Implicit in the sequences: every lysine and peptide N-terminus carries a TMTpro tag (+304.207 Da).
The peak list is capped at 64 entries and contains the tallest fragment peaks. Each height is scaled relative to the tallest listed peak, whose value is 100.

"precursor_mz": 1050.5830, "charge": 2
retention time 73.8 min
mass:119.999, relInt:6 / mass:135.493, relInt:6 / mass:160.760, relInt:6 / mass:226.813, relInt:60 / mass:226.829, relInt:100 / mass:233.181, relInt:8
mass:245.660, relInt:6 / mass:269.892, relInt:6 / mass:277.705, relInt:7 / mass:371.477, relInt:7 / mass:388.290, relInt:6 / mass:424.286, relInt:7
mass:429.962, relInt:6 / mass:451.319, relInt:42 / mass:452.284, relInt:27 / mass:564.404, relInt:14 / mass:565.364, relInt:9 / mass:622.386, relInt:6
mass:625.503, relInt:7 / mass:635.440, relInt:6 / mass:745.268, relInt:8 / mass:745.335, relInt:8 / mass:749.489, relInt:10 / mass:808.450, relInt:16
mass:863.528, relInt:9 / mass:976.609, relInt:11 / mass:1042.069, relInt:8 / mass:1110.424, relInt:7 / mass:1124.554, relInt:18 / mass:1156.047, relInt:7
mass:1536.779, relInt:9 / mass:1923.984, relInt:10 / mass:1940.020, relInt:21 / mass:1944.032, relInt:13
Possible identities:
1. FLGADGSGDLNNAIK [very high, 99%]
Mods: only the fixed ones | Share of listed intensity explained: 39% | Bond coverage: 10 of 14 | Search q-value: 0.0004 | Species: Bdellovibrio bacteriovorus
Peak assignments: {"451.319": "y1 +K", "564.404": "y2 +I", "635.440": "y3 +A", "749.489": "y4 +N", "863.528": "y5 +N", "976.609": "y6 +L", "452.284": "b1 +F", "565.364": "b2 +L", "622.386": "b3 +G", "808.450": "b5 +AD", "1124.554": "b9", "1536.779": "b13", "424.286": "a1", "1042.069": "p-NH3++"}

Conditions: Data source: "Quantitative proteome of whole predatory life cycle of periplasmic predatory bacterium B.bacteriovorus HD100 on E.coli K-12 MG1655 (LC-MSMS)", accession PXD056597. Origin (species): Bdellovibrio bacteriovorus HD100. Sample conditions: strain: HD100 and K-12 MG1655; material: cell pellet; genotype: wild type; medium: Ca/HEPES buffer. Enzymatic digestion was performed using trypsin. Acquired on Orbitrap Fusion Lumos.